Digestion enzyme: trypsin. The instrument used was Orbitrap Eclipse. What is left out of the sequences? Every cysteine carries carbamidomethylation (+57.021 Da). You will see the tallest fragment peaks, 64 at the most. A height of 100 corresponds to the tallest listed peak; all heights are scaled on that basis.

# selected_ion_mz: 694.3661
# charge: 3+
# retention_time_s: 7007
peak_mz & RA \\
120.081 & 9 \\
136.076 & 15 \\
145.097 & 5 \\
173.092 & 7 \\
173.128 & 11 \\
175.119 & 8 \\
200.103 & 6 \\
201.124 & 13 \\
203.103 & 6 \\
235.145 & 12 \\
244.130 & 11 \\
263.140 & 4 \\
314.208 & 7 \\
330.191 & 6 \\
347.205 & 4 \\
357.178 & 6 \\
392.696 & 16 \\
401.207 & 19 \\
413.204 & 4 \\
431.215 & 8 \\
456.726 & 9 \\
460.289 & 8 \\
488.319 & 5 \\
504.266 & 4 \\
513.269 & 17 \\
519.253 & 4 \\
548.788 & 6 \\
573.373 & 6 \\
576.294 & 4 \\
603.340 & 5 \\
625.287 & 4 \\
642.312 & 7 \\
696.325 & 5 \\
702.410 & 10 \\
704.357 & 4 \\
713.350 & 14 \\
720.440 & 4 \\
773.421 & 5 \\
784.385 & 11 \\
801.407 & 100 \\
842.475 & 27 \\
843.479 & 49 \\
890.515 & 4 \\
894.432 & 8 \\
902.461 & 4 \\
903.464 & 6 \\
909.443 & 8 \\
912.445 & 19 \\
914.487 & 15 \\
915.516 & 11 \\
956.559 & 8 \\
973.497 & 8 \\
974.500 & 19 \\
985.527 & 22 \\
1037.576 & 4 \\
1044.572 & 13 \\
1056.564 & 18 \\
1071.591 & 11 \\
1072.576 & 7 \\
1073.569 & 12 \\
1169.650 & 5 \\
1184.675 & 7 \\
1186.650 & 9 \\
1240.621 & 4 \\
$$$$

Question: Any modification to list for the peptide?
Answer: No reportable modification.

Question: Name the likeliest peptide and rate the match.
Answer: QAAEELAAQLAALPQQCLR (0.99)

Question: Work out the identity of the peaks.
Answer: 175.12: y(1) | 200.10: b(2) | 392.70: y(6)-NH3++ | 401.21: y(6)++ | 576.29: y(4) | 625.29: b(6)-NH3 | 642.31: b(6) | 696.33: b(7)-NH3 | 704.36: y(5) | 713.35: b(7) | 784.39: b(8) | 801.41: y(6) | 894.43: b(9)-H2O | 912.45: b(9) | 914.49: y(7) | 985.53: y(8) | 1056.56: y(9) | 1169.65: y(10)

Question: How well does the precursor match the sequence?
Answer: Calc. m/z 694.3651, error +1.4 ppm.

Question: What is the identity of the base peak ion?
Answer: The signal at m/z 801.407 is annotated y(6): the last 6 residues (PQQCLR), charge 1+.

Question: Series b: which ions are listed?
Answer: b2, b6, b7, b8 and b9.

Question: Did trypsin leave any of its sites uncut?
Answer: No missed cleavages.